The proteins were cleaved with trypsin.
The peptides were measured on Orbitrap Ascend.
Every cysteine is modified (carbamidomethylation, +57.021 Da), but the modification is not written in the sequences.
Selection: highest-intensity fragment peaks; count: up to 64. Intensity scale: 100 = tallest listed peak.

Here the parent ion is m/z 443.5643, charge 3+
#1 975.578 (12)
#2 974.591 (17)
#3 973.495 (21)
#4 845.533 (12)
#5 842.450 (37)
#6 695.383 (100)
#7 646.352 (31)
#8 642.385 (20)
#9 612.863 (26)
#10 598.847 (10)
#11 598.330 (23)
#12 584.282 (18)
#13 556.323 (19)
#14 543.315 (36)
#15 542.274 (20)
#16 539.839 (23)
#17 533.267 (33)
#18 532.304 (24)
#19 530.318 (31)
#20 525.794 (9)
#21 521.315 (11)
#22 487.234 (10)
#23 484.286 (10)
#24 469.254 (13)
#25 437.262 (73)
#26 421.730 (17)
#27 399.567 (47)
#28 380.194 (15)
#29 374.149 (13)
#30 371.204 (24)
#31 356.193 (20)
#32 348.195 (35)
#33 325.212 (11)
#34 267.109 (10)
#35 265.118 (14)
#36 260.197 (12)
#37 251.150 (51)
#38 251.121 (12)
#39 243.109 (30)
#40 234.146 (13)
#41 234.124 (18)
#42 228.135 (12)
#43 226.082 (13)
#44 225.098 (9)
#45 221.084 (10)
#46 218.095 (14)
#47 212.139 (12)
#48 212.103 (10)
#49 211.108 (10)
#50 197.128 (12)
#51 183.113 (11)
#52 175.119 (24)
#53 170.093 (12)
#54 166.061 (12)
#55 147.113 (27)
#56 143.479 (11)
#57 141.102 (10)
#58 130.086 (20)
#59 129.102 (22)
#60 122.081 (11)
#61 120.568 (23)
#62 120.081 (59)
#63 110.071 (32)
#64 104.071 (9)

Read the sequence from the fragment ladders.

The neutral mass calculated from the precursor m/z 443.5643 and charge 3+ is 1327.671 Da.

Reading from the C-terminal end, the y series starts at water plus a proton (19.018):
y1 147.113: +128.095 = K
y2 234.146: +87.033 = S
y3 371.204: +137.058 = H
y4 484.286: +113.082 = L/I
y5 598.330: +114.044 = N
y6 695.383: +97.053 = P
y7 842.450: +147.067 = F
y8 973.495: +131.045 = M
Remaining mass between the last y ion and MH+: 355.18 = an unread stretch

For the b series, read from the N-terminus and start from a proton (1.007):
b2 228.135: +227.128 = possibly A + R, or L/I + N, or Q + V (order not shown)
b3 356.193: +128.058 = Q
b4 487.234: +131.041 = M

That gives <227.128>QMFPNLHSK; these steps do not settle the rest. Each L may be isoleucine.

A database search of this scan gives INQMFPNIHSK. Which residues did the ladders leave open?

227.128 Da is IN, whose residues add up to 227.127.
Whole peptide: calculated 1327.671 Da, measured 1327.671.

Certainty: 0.99
Labelled peaks: 695.38 is y6; 120.08 is imm(F); 842.45 is y7; 348.20 is y6(2+); 110.07 is imm(H); 147.11 is y1; 371.20 is y3; 598.33 is y5; 129.10 is y1-18; 973.50 is y8; 356.19 is b3; 542.27 is y9-18(2+); 130.09 is y1-17; 421.73 is y7(2+); 234.15 is y2; 374.15 is int(NQM); 228.14 is b2; 484.29 is y4; 487.23 is b4; 211.11 is b2-17